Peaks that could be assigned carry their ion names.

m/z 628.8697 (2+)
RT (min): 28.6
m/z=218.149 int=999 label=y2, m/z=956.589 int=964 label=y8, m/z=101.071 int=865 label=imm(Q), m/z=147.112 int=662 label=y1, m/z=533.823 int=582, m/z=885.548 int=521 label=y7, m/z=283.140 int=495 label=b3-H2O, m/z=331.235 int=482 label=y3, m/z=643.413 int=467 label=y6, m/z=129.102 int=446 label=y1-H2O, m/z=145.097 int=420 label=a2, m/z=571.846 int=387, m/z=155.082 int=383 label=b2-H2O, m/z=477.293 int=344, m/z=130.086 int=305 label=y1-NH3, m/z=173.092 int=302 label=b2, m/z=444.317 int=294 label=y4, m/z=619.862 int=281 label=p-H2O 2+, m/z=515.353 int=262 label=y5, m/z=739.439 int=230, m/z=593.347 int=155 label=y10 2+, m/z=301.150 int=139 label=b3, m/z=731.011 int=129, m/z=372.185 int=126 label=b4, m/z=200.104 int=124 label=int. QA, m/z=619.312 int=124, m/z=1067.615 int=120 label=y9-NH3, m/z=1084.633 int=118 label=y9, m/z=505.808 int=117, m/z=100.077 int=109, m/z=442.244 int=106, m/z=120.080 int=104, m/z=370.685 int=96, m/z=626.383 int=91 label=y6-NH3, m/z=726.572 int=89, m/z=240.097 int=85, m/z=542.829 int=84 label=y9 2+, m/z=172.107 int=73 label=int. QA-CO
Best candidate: ATQAK(+114.04)QALLAK (99%)
Mods: a diglycine remnant of ubiquitin on K5
Elemental formula: C54H97N17O17
Precursor error: +0.0 ppm
Intensity explained: 79%
Bond coverage: 10 of 10
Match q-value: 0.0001
From protein: Large ribosomal subunit protein uL30-like 1 (Rpl7l1, Q9D8M4)
Residues: 29-39
Precursor neutral mass: 1255.725 Da
Order taken from the database: none

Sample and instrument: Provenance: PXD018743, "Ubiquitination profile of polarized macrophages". The material is from Mus musculus. Conditions of this sample: material: macrophages; treatment: vehicle (PBS); extract: K-ε-GG ubiquitin remnant peptide enrichment. The digestion used trypsin. MS/MS on Q Exactive, fragmentation by HCD.